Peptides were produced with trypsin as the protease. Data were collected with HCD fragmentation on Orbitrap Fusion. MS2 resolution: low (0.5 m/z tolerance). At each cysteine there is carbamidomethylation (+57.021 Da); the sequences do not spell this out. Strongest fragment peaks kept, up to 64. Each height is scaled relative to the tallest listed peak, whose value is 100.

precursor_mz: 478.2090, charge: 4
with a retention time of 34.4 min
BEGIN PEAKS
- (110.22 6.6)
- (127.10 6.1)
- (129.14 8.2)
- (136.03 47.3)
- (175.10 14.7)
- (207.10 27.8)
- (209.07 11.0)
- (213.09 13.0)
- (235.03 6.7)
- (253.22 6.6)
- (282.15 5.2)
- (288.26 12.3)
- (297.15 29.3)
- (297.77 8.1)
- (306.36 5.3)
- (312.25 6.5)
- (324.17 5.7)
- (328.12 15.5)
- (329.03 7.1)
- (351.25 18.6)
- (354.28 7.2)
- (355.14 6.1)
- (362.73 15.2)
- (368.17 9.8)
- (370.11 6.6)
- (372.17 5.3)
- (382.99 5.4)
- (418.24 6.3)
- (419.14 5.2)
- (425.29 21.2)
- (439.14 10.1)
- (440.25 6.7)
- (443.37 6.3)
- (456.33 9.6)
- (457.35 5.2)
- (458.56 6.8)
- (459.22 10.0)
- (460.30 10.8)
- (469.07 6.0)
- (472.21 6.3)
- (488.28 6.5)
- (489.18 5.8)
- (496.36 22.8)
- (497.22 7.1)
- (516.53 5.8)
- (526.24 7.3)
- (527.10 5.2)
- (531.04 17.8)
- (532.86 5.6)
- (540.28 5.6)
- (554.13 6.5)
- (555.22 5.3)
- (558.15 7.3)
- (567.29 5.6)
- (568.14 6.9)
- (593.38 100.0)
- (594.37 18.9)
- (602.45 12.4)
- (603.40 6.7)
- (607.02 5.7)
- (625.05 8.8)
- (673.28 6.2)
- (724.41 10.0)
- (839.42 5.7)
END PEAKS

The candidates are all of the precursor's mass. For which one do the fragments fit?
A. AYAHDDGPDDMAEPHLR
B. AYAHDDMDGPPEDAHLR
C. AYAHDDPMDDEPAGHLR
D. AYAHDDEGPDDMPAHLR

The answer is D.

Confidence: 99%
Matched peaks: 110.22: Imm-H, 136.03: Imm-Y, 175.10: y1, 207.10: a2, 213.09: y3²⁺ or b4-H2O²⁺, 288.26: y2, 297.15: y5²⁺, 351.25: y9³⁺, 362.73: y6²⁺, 425.29: y3, 443.37: b4, 496.36: y4, 497.22: y4 M+1, 526.24: y9²⁺, 540.28: b5-H2O, 593.38: y5, 594.37: y5 M+1, 673.28: b6, 724.41: y6, 839.42: y7